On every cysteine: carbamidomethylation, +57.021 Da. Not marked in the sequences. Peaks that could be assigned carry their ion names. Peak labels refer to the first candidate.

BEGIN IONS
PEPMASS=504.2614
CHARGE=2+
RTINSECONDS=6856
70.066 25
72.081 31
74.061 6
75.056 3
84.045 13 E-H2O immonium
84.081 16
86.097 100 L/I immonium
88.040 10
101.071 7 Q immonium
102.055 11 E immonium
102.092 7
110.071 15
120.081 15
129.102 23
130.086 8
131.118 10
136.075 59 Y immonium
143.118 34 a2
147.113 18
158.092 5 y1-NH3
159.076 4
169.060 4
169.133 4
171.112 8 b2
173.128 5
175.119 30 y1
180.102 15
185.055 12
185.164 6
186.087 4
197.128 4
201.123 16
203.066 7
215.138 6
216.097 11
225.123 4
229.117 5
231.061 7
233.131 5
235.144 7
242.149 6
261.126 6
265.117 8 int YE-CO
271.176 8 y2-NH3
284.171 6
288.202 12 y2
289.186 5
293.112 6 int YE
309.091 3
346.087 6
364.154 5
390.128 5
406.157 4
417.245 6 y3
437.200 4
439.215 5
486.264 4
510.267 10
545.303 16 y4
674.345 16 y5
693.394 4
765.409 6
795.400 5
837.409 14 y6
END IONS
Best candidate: GLYEQEIR
Confidence: 99%
Formula: C44H70N12O15
Monoisotopic mass: 1006.5084 Da
Error: -0.1 ppm
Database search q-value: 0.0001
Taxon: Danio rerio

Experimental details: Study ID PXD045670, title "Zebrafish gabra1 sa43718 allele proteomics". The sample material stems from Danio rerio. Experimental condition: material: whole brain homogenate. The proteins underwent trypsin digestion. The instrument in this experiment was Q Exactive.